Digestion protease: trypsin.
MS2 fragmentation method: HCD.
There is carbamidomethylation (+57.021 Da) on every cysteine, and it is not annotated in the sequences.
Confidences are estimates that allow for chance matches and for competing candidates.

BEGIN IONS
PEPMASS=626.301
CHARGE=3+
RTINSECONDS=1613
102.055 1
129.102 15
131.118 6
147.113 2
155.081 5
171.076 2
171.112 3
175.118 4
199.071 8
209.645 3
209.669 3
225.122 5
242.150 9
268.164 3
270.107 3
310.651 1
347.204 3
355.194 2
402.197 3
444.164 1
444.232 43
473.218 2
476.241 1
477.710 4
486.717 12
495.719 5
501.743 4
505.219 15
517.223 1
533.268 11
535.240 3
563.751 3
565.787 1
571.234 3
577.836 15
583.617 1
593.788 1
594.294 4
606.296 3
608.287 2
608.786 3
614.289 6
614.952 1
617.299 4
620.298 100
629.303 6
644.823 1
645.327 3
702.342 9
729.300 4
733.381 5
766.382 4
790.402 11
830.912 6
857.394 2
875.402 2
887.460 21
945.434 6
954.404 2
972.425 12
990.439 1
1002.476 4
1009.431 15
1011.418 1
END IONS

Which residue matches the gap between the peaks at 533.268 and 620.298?
The peaks are 87.030 apart, matching serine (S) with residue mass 87.032.

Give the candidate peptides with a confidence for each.
[Acetyl]-SSEKDSAKDPGISGEATR
Conf.: very high, 99%
Not ruled out: none found

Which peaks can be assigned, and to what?
175.118 is y1, 347.204 is y3, 476.241 is y4, 533.268 is y5, 620.298 is y6, 310.651 is y6^2+, 733.381 is y7, 790.402 is y8, 887.460 is y9, 444.232 is y9^2+, 1002.476 is y10, 501.743 is y10^2+, 565.787 is y11^2+, 644.823 is y13^2+, 702.342 is y14^2+, 766.382 is y15^2+, 830.912 is y16^2+, 875.402 is b8, 990.439 is b9, 495.719 is b9^2+, 629.303 is b12^2+, 199.071 is b2-H2O, 571.234 is b5-H2O, 729.300 is b7-H2O, 857.394 is b8-H2O, 972.425 is b9-H2O, 486.717 is b9-H2O^2+, 535.240 is b10-H2O^2+, 563.751 is b11-H2O^2+, 102.055 is a1, 155.081 is internal PG, 171.112 is internal GI, 268.164 is internal PGI, 270.107 is internal DPG, 355.194 is internal PGIS, 402.197 is internal KDSA

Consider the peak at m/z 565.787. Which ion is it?
m/z 565.787 represents y11^2+, namely the last 11 residues (KDPGISGEATR), charge 2+.

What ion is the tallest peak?
The ion y6 accounts for m/z 620.298: the last 6 residues (SGEATR), charge 1+.